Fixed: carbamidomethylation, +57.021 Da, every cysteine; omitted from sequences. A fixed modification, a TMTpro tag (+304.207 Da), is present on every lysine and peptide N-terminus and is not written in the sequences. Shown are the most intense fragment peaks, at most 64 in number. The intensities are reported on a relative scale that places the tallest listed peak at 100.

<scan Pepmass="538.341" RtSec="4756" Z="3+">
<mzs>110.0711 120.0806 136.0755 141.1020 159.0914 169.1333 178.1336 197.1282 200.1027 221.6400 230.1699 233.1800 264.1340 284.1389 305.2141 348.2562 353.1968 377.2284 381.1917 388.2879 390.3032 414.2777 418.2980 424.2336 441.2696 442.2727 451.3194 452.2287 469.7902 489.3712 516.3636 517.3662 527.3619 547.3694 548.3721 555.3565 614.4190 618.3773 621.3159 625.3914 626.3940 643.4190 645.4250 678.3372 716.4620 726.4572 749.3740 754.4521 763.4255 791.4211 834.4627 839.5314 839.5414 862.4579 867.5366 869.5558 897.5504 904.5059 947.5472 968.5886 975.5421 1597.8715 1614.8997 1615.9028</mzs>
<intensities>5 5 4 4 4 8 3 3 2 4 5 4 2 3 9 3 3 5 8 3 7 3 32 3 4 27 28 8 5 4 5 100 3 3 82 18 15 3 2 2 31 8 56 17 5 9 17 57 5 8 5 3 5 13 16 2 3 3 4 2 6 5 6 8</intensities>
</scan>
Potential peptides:
1. IVPPWAPPK 99%
PTMs: only the fixed ones; Elemental formula: C67[13C]14H127N13[15N]4O16; Matched intensity: 52%; Protein: Large ribosomal subunit protein mL45 (Mrpl45, A0A8I5ZTB9); Species: Rattus norvegicus; Observed mass: 1612.001 Da
Fragment ions:
- 159.0914: Imm-W
- 169.1333: internal VP-CO
- 197.1282: internal VP
- 284.1389: internal PW
- 305.2141: cleaved tag
- 381.1917: internal PPW
- 390.3032: a1
- 418.2980: b1
- 451.3194: y1
- 452.2287: internal PPWA
- 489.3712: a2
- 517.3662: b2
- 548.3721: y2
- 614.4190: b3
- 645.4250: y3
- 716.4620: y4
- 869.5558: a5
- 897.5504: b5
- 968.5886: b6

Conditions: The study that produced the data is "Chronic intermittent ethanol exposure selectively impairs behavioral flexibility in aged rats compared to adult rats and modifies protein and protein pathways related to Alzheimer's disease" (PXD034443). Sample origin: Rattus norvegicus. Sample details: material: hippocampus; time: aged (70 weeks old at start); tmt mix: ethanol gavage and water gavage rats; fraction: 24. Proteolytic enzyme: trypsin. Data acquired on Q Exactive HF.